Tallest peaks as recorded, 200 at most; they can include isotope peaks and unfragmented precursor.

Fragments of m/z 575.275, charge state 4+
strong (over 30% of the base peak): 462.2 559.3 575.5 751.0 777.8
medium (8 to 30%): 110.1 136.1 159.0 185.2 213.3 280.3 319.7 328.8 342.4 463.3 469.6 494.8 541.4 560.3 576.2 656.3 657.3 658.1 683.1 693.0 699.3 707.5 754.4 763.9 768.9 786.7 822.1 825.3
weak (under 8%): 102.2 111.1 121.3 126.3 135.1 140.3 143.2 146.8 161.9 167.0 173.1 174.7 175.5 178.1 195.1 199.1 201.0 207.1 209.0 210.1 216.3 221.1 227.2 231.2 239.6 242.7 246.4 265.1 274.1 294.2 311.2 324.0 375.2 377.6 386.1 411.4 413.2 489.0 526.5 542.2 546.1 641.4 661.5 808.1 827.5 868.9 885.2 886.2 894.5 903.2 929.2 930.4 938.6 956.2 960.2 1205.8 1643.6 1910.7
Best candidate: ADSIHNTYSTDHASAAPPSVTR, probability 0.98
Chemical formula: C96H148N30O36 | Monoisotopic mass: 2297.0673 Da | Share of listed intensity explained: 47% | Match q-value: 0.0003 | Measured neutral mass: 2297.071 Da
Identified fragments:
- 110.1: immonium H
- 136.1: immonium Y
- 159.0: a2
- 274.1: b3
- 280.3: y5 2+
- 319.7: b6 2+
- 328.8: y6 2+
- 375.2: y3
- 462.2: y4
- 463.3: y4 isotope
- 541.4: y5-H2O
- 546.1: b10 2+
- 559.3: y5
- 560.3: y5 isotope
- 656.3: y6
- 707.5: b13 2+
- 751.0: b14 2+
- 777.8: b15-H2O 2+ or b15-NH3 2+
- 786.7: b15 2+
- 822.1: b16 2+
- 938.6: y10-H2O

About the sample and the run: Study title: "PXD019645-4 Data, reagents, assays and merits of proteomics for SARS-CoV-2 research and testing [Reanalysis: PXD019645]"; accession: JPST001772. Proteins were subjected to digestion with trypsin. For these measurements the instrument was Orbitrap Fusion Lumos. Expect fragment mass errors of up to 0.5 m/z.